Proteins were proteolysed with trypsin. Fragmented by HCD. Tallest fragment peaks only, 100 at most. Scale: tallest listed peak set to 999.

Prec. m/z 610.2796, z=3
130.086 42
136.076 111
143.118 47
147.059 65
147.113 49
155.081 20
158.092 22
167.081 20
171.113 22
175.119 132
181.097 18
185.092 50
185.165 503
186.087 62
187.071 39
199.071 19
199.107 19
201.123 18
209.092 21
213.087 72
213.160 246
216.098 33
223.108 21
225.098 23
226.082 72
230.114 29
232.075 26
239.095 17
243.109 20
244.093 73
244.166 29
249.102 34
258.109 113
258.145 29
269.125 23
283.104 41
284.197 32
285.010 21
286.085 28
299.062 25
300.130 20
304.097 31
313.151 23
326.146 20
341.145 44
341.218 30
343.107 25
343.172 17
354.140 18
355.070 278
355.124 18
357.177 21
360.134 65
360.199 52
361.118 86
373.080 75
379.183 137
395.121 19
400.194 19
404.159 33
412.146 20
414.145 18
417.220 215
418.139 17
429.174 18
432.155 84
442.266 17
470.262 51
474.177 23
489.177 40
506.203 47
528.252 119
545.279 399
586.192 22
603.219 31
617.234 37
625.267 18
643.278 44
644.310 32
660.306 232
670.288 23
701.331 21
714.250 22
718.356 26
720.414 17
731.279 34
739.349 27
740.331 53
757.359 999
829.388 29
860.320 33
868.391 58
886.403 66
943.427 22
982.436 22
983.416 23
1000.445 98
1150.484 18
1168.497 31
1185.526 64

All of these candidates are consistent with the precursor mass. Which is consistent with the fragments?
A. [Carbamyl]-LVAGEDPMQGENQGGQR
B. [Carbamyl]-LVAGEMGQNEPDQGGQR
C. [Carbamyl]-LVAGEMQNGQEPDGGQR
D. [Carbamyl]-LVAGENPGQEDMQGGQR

The answer is [Carbamyl]-LVAGEMGQNEPDQGGQR, option B. Matching the b and y ions to the spectrum gives 4 for A, 14 for B, 7 for C and 4 for D.

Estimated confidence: 0.99
Fragment matches: y1+ 175.119 | y3+ 360.199 | y4+ 417.220 | y5+ 545.279 | y6+ 660.306 | y7+ 757.359 | y7++ 379.183 | y8+ 886.403 | y9+ 1000.445 | y11+ 1185.526 | b6+ 644.310 | b7+ 701.331 | b8+ 829.388 | b9+ 943.427 | y1-NH3+ 158.092 | y3-NH3+ 343.172 | y4-NH3+ 400.194 | y5-NH3+ 528.252 | y6-NH3+ 643.278 | y7-H2O+ 739.349 | y7-NH3+ 740.331 | y8-H2O+ 868.391 | y9-H2O+ 982.436 | y9-NH3+ 983.416 | y11-NH3+ 1168.497 | int VA-CO 143.118 | int VA 171.113 | int PD-CO 185.092 | int GQ 186.087 | int GE 187.071 | int PD 213.087 | int NE-CO 216.098 | int NE-H2O 226.082 | int QN 243.109 | int NE 244.093 | int AGE 258.109 | int GQN 300.130 | int NEP 341.145 | int VAGE 357.177 | int GQNE 429.174